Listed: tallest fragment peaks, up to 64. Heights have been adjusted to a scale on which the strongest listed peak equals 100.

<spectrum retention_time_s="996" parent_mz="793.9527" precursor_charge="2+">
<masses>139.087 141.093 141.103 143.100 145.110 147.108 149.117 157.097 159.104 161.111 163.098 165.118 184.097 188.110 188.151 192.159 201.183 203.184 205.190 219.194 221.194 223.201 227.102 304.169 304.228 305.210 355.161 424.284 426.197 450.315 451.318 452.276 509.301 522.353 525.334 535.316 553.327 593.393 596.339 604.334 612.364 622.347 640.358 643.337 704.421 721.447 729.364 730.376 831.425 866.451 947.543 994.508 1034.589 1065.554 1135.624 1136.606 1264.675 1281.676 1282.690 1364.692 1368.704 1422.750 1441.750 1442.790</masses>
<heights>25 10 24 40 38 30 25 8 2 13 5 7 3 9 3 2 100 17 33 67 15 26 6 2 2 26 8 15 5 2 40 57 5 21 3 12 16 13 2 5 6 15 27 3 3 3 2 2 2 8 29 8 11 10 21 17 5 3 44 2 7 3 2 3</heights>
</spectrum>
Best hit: [iTRAQ8plex]-FTSPEQAAK[iTRAQ8plex] (0.99)
Mods: an iTRAQ 8-plex tag on the N-terminus and an iTRAQ 8-plex tag on K9; Mass error: -1.1 ppm; Share of listed intensity explained: 38%; Bond coverage: 7 of 8; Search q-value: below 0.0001; Residues whose order the peaks leave open: P4-E5
Fragment matches: 451.318 y1; 522.353 y2; 593.393 y3; 721.447 y4; 947.543 y6; 1034.589 y7; 1135.624 y8; 452.276 b1; 553.327 b2; 640.358 b3; 866.451 b5; 994.508 b6; 1065.554 b7; 1136.606 b8; 704.421 y4-NH3; 535.316 b2-H2O; 622.347 b3-H2O; 424.284 a1; 525.334 a2; 612.364 a3; 355.161 internal PEQ; 426.197 internal PEQA; 305.210 cleaved tag

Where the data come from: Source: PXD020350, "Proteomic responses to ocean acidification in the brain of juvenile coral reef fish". Taxon: Acanthochromis polyacanthus. Experimental condition: material: whole brain; time: juvenile, 5 weeks old; extract: protein, tryptic peptides, SCX fractionated; mixed channels: control and elevated CO2 (short-term, long-term, inter-generational) for sensitive and tolerant parental phenotypes. Protease: trypsin. The data come from Q Exactive HF.